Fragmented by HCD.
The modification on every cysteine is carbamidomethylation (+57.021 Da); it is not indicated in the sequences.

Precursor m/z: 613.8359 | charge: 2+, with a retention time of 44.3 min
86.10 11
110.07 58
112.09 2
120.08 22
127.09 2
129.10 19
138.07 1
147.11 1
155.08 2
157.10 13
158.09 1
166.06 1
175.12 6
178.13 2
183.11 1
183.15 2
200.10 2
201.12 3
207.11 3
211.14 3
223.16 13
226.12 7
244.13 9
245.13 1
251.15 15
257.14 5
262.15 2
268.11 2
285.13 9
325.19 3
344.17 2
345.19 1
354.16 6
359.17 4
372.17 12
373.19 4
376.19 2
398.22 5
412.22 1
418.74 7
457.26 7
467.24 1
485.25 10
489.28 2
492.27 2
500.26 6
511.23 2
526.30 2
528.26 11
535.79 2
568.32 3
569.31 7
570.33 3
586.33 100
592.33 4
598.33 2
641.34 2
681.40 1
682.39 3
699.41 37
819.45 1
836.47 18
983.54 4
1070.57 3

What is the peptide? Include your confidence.
1. [Carbamyl]-ISFHLPINSR	high, 99%

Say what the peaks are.
| m/z | ion |
|---|---|
| 86.10 | L/I immonium |
| 110.07 | H immonium |
| 112.09 | R-NH3 immonium |
| 120.08 | F immonium |
| 129.10 | a1 |
| 157.10 | b1 |
| 158.09 | y1-NH3 |
| 175.12 | y1 |
| 183.15 | int LP-CO |
| 211.14 | int LP |
| 223.16 | int HL-CO |
| 226.12 | b2-H2O |
| 244.13 | b2 |
| 245.13 | y2-NH3 |
| 251.15 | int HL |
| 257.14 | int FH-CO |
| 262.15 | y2 |
| 285.13 | int FH |
| 325.19 | int PIN |
| 354.16 | int SFH-H2O |
| 359.17 | y3-NH3 |
| 372.17 | int SFH |
| 373.19 | b3-H2O |
| 376.19 | y3 |
| 398.22 | int FHL |
| 412.22 | int PINS |
| 418.74 | y7++ |
| 485.25 | int SFHL |
| 489.28 | y4 |
| 492.27 | y8++ |
| 500.26 | a4 |
| 528.26 | b4 |
| 535.79 | y9++ |
| 568.32 | y5-H2O |
| 569.31 | y5-NH3 |
| 586.33 | y5 |
| 641.34 | b5 |
| 681.40 | y6-H2O |
| 682.39 | y6-NH3 |
| 699.41 | y6 |
| 819.45 | y7-NH3 |
| 836.47 | y7 |
| 983.54 | y8 |
| 1070.57 | y9 |

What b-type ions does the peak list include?
b1, b2, b4 and b5.